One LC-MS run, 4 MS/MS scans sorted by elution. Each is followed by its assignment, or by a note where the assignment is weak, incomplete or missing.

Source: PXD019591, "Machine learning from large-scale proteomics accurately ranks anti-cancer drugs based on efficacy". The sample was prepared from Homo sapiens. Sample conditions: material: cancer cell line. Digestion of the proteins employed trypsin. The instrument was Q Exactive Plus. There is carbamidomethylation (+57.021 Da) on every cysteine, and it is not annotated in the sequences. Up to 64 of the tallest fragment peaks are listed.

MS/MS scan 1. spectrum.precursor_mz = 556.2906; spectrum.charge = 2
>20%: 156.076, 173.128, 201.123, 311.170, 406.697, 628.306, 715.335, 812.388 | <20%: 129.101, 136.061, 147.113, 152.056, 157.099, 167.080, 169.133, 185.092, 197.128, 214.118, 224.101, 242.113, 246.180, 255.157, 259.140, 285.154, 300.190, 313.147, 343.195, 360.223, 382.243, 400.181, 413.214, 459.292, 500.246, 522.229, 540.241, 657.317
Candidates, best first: no reliable match

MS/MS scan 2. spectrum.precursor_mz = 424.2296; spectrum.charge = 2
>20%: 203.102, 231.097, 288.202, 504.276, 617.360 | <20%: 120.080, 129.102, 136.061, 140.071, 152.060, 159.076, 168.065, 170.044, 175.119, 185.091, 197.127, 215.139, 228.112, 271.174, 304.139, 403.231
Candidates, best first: {"TEITDLR": "90%"}
Ions assigned:
mz,ion
175.12,y1
197.13,int(IT-H2O)
203.10,a2
215.14,int(IT)
231.10,b2
271.17,y2-NH3
288.20,y2
403.23,y3
504.28,y4
617.36,y5

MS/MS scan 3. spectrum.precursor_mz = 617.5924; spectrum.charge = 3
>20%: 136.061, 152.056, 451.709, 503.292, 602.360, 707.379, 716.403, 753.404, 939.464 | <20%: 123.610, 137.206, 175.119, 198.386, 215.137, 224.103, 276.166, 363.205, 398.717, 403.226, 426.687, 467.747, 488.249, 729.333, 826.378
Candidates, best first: none found

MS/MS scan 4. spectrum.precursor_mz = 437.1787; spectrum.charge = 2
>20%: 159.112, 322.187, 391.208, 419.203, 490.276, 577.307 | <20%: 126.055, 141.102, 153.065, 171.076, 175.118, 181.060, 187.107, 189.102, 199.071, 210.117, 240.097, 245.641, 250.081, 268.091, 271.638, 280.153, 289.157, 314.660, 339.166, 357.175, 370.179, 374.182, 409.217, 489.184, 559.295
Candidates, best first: {"[Gln->pyro-Glu]-QSSVS[Phospho]FR": "99%"}
Ions assigned:
mz,ion
159.11,int(SV-CO)
171.08,a2
175.12,y1
181.06,b2-H2O
187.11,int(SV)
199.07,b2
245.64,y4-H3PO4^2
268.09,b3-H2O
289.16,y5-H3PO4^2
322.19,y2
391.21,y3-H3PO4
489.18,y3
490.28,y4-H3PO4
577.31,y5-H3PO4